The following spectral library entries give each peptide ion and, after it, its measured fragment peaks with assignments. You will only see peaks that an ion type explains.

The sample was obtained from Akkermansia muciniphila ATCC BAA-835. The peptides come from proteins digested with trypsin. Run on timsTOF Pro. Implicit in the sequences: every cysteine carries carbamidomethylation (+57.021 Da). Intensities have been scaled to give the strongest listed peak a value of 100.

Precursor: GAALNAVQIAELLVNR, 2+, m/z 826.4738
- 285.190 | 5 [a4]
- 313.187 | 8 [b4]
- 388.227 | 12 [y3]
- 409.212 | 5 [b5-H2O]
- 410.203 | 14 [b5-NH3]
- 412.254 | 4 [internal AVQI]
- 470.269 | 15 [a6]
- 481.238 | 50 [b6-NH3]
- 498.262 | 51 [b6]
- 501.313 | 38 [y4]
- 519.799 | 4 [y9-NH3(2+)]
- 580.308 | 36 [b7-NH3]
- 597.334 | 46 [b7]
- 614.393 | 16 [y5]
- 670.387 | 7 [y12(2+)]
- 725.392 | 29 [b8]
- 726.923 | 5 [y13(2+)]
- 743.436 | 26 [y6]
- 797.455 | 6 [y7-NH3]
- 814.474 | 100 [y7]
- 821.452 | 6 [b9-NH3]
- 838.474 | 17 [b9]
- 909.515 | 6 [b10]
- 927.556 | 41 [y8]
- 1038.551 | 5 [b11]
- 1038.594 | 6 [y9-NH3]
- 1055.620 | 62 [y9]
- 1154.671 | 10 [y10]
- 1523.878 | 13 [y14]
- 1651.942 | 24 [prec]
ID confidence: 99%

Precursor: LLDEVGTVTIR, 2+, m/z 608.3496
- 199.182 | 3 [a2]
- 227.174 | 5 [b2]
- 229.117 | 1 [internal LD]
- 245.077 | 4 [internal DE]
- 288.204 | 2 [y2]
- 342.201 | 14 [b3]
- 344.143 | 4 [internal DEV]
- 358.160 | 7 [internal LDE]
- 389.249 | 6 [y3]
- 443.249 | 5 [a4]
- 453.233 | 1 [b4-H2O]
- 457.227 | 7 [internal LDEV]
- 471.243 | 16 [b4]
- 488.316 | 7 [y4]
- 542.316 | 7 [a5]
- 542.802 | 1 [y10-H2O(2+)]
- 570.310 | 9 [b5]
- 589.364 | 9 [y5]
- 627.336 | 1 [b6]
- 628.372 | 2 [y6-H2O]
- 646.385 | 100 [y6]
- 710.368 | 1 [b7-H2O]
- 727.441 | 2 [y7-H2O]
- 728.376 | 1 [b7]
- 745.452 | 37 [y7]
- 856.480 | 2 [y8-H2O]
- 874.494 | 17 [y8]
- 971.516 | 4 [y9-H2O]
- 972.498 | 1 [y9-NH3]
- 989.526 | 1 [y9]
- 1102.603 | 11 [y10]
- 1215.688 | 25 [prec]
ID confidence: 99%

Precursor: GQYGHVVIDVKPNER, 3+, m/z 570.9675
- 294.155 | 3 [internal GHV]
- 322.179 | 2 [y5(2+)]
- 358.150 | 3 [internal YGH]
- 418.203 | 4 [y3]
- 457.219 | 4 [internal YGHV]
- 498.232 | 4 [y4-NH3]
- 515.232 | 3 [a5]
- 515.254 | 68 [y4]
- 543.230 | 4 [b5]
- 584.843 | 3 [y10(2+)]
- 614.300 | 2 [a6]
- 625.266 | 2 [b6-NH3]
- 642.295 | 9 [b6]
- 643.350 | 8 [y5]
- 741.369 | 7 [b7]
- 742.421 | 14 [y6]
- 854.445 | 3 [b8]
- 857.438 | 11 [y7]
- 952.450 | 2 [b9-NH3]
- 969.475 | 10 [b9]
- 970.524 | 6 [y8]
- 1069.596 | 9 [y9]
- 1168.673 | 7 [y10]
- 1305.721 | 11 [y11]
- 1362.747 | 20 [y12]
- 1525.812 | 40 [y13]
- 1653.877 | 2 [y14]
- 1710.890 | 100 [prec]
ID confidence: 99%

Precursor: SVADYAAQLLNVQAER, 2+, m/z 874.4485
- 350.135 | 6 [internal ADY]
- 373.176 | 5 [b4]
- 375.199 | 24 [y3]
- 421.170 | 7 [internal ADYA]
- 503.257 | 19 [y4]
- 508.236 | 12 [a5]
- 518.226 | 8 [b5-H2O]
- 536.232 | 10 [b5]
- 589.257 | 7 [b6-H2O]
- 602.325 | 9 [y5]
- 607.269 | 21 [b6]
- 660.299 | 22 [b7-H2O]
- 678.303 | 14 [b7]
- 716.367 | 30 [y6]
- 737.377 | 4 [y13-NH3(2+)]
- 745.884 | 3 [y13(2+)]
- 772.393 | 3 [y14-H2O(2+)]
- 788.361 | 3 [b8-H2O]
- 806.360 | 15 [b8]
- 829.451 | 40 [y7]
- 901.432 | 7 [b9-H2O]
- 919.456 | 8 [b9]
- 942.529 | 33 [y8]
- 1014.539 | 3 [b10-H2O]
- 1032.531 | 3 [b10]
- 1053.555 | 3 [y9-NH3]
- 1070.590 | 12 [y9]
- 1141.637 | 18 [y10]
- 1212.657 | 8 [y11]
- 1375.726 | 5 [y12]
- 1561.799 | 16 [y14]
- 1747.895 | 100 [prec]
ID confidence: 99%